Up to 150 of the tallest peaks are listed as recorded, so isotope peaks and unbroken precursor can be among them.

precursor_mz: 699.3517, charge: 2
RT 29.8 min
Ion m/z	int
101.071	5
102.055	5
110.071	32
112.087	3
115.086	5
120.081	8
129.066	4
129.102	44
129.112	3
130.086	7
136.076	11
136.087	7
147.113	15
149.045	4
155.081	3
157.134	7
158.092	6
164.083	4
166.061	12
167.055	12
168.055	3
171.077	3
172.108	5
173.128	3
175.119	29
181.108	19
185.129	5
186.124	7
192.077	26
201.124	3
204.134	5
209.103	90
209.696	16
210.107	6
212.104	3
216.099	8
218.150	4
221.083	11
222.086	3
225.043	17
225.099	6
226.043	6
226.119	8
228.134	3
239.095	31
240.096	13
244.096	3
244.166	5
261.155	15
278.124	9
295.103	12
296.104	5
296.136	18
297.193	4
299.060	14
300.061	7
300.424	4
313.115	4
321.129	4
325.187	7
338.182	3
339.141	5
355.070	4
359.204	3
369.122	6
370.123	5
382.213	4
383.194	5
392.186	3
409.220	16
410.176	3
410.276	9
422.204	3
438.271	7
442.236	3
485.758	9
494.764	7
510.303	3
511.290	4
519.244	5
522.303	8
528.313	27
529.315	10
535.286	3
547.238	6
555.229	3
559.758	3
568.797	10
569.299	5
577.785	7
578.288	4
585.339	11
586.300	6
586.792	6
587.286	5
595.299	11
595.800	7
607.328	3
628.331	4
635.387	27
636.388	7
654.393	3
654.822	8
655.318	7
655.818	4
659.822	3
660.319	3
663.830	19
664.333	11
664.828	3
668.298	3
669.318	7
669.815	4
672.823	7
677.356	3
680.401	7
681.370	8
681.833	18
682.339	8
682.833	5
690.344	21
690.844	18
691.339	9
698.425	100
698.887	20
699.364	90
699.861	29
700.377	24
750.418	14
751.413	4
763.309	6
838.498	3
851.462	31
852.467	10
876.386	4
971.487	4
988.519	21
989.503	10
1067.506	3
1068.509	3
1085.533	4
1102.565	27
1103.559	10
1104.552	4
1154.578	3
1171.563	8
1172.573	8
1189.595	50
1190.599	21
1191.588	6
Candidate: AHSNHTDIISFR, high, 99%
Modifications: none; Formula: C60H92N20O19; Calculated monoisotopic mass: 1396.6848 Da; Precursor mass error: +2.9 ppm; Intensity explained: 40%; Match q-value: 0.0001; Protein's organism: Mus musculus; Measured neutral mass: 1396.689 Da; Stretches of unproven order: S10-F11
Ion assignments: 175.119 is y1 +R | 409.220 is y3 +SF | 522.303 is y4 +I | 635.387 is y5 +I | 750.418 is y6 +D | 851.462 is y7 +T | 988.519 is y8 +H | 494.764 is y8^2 | 1102.565 is y9 +N | 1189.595 is y10 +S | 595.299 is y10^2 | 663.830 is y11^2 +H | 209.103 is b2 +AH | 296.136 is b3 +S | 410.176 is b4 +N | 547.238 is b5 +H | 763.309 is b7 +TD | 876.386 is b8 +I | 158.092 is y1-17 | 485.758 is y8-18^2 | 1085.533 is y9-17 | 586.300 is y10-18^2 | 586.792 is y10-17^2 | 654.822 is y11-18^2 | 278.124 is b3-18 | 181.108 is a2 | 519.244 is a5 | 690.344 is precursor-18^2 | 173.128 is internal IS-28 | 201.124 is internal IS | 225.099 is internal HS | 321.129 is internal HSN-18 | 339.141 is internal HSN | 110.071 is imm H | 112.087 is imm R-17 | 120.081 is imm F | 129.112 is imm R | 210.107 is b2 M+1 | 595.800 is y10^2 M+1 | 636.388 is y5 M+1 | 655.318 is y11-18^2 M+1 | 655.818 is y11-18^2 M+2 | 664.333 is y11^2 M+1 | 690.844 is precursor-18^2 M+1 | 852.467 is y7 M+1 | 1103.559 is y9 M+1 | 1190.599 is y10 M+1

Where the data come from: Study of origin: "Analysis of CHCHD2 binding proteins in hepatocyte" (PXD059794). The material is from Mus musculus. Sample conditions: material: primary hepatocytes; genotype: overexpression of human CHCHD2 (adenovirus); extract: co-immunoprecipitation eluate. Proteins were proteolysed with trypsin. Spectrometer: Q Exactive HF.